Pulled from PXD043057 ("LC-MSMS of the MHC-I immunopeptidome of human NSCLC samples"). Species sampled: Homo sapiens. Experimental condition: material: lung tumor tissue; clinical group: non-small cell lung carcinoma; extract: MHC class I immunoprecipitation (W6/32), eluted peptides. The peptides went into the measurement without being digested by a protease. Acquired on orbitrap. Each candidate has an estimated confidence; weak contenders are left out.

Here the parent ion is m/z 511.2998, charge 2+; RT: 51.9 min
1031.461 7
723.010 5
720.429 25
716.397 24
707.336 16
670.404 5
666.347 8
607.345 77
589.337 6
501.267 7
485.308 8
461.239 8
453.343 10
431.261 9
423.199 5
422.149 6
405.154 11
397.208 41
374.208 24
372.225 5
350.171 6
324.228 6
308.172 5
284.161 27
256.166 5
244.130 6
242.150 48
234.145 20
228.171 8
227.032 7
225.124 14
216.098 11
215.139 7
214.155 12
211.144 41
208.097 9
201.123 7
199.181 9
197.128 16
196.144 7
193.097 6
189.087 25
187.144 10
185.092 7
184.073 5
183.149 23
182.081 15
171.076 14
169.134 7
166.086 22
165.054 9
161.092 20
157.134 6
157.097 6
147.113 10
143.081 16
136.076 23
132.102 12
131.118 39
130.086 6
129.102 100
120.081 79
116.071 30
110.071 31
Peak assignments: 147.11 is y1+ +K | 234.15 is y2+ +S | 397.21 is y3+ +Y | 607.35 is y5+ +PL | 720.43 is y6+ +L | 189.09 is b2+ +ST | 129.10 is y1-H2O+ | 130.09 is y1-NH3+ | 589.34 is y5-H2O+ | 171.08 is b2-H2O+ | 284.16 is b3-H2O+ | 161.09 is a2+ | 324.23 is ILP internal | 374.21 is PLY internal | 461.24 is PLYS internal | 136.08 is Imm-Y
Match: STILPLYSK 0.99
Formula: C48H80N10O14
Mass error: -0.5 ppm
Intensity explained: 39%
Backbone bonds with an ion: 6 of 8
Protein match: Sphingosine 1-phosphate receptor 3 (S1PR3, Q99500)
Residues: 186-194